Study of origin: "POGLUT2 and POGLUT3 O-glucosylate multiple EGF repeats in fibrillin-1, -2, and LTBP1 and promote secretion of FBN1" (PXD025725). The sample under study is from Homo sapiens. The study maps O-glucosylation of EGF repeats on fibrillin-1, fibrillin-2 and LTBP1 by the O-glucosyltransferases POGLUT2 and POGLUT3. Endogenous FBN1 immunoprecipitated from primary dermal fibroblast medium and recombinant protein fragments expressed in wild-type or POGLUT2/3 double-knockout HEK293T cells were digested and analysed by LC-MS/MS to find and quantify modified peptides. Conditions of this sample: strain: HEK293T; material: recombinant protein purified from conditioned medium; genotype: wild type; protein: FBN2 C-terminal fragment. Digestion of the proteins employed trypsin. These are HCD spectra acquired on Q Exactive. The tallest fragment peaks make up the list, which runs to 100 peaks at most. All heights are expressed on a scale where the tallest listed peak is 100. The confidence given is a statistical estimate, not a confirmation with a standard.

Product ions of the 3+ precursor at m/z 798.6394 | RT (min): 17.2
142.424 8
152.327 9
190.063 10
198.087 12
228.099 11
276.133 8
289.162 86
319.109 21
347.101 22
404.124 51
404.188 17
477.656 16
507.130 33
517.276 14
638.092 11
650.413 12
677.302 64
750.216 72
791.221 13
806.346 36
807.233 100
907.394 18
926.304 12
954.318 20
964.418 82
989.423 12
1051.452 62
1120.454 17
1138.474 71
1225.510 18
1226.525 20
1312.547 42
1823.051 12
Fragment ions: a1 = 190.063, internal FQ = 276.133, y2 = 289.162, a2 = 319.109, b2 = 347.101, internal EC[+57.0215]N = 404.124, y3 = 404.188, b3 = 507.130, y4 = 517.276, y5 = 677.302, b5 = 750.216, y6 = 806.346, b6 = 807.233, y7 = 907.394, b7 = 954.318, y8 = 964.418, y9 = 1051.452, y10-18 = 1120.454, y10 = 1138.474, y11 = 1225.510, y12 = 1312.547
Peptide call: [+57.0215]-C[+57.0215]EC[+57.0215]NEGFQSSSSGTEC[+57.0215]LDNR
Confidence: 0.70